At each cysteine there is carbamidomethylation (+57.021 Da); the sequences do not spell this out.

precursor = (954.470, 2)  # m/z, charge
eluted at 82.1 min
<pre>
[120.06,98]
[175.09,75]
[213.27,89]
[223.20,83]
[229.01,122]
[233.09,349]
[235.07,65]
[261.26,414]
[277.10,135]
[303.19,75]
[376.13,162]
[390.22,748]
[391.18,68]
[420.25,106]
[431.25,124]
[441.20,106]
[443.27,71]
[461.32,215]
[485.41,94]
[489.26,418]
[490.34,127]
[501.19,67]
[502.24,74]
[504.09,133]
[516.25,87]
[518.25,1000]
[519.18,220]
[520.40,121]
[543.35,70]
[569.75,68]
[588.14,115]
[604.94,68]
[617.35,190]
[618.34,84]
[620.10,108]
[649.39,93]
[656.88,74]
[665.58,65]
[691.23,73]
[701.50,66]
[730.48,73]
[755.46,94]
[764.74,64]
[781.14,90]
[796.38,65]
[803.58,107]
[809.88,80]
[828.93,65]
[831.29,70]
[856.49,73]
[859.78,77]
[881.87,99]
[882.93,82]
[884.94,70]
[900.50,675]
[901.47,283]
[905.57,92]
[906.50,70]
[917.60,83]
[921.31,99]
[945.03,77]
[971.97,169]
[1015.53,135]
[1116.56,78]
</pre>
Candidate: LFEVVGM[+15.9949]TDPWVSQQR (prob. 0.99)
Intensity explained: 60% | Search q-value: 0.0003 | Precursor neutral mass: 1906.925 Da | Stretches of unproven order: L1-F2, V5-M7
Annotated peaks: Imm-F at 120.06, y1 at 175.09, a2 at 233.09, b2 at 261.26, y2 at 303.19, b3 at 390.22, b3 13C at 391.18, y3 at 431.25, a4 at 461.32, b4 at 489.26, b4 13C at 490.34, y4-NH3 at 501.19, y4 at 518.25, y4 13C at 519.18, y5 at 617.35, y5 13C at 618.34, y12-H2O++ at 701.50, y6 at 803.58, y7 at 900.50, y7 13C at 901.47, y8 at 1015.53, y9 at 1116.56

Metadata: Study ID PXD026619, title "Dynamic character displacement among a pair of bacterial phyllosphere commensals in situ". The study covers Rhizobium sp. Leaf68 and Sphingomonas sp. Leaf257. Two leaf commensal bacteria, Sphingomonas Leaf257 and Rhizobium Leaf68, were recovered from Arabidopsis phyllosphere after mono- or co-colonization and their proteomes compared. Growth on agar served as a reference to in planta conditions. The aim was to test whether co-occurrence shifts proteome allocation. Digest: trypsin. How were the spectra acquired? On Orbitrap Fusion, using HCD. Fragments were measured at unit resolution, so match them within 0.5 m/z.